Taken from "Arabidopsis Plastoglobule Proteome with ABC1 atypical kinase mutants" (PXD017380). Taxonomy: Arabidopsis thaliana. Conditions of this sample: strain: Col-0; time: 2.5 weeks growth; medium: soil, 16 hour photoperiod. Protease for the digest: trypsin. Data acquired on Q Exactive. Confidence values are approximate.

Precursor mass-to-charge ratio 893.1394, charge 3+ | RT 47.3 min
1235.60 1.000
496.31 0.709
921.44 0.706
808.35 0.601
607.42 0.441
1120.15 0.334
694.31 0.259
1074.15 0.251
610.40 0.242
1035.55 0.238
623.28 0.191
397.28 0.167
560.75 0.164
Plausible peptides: {"VM(ox)TSDGLKPSLLALNSLINAFGEDR": "60%"}
Fragment ions: 623.28: y5, 694.31: y6, 808.35: y7, 921.44: y8, 1235.60: y11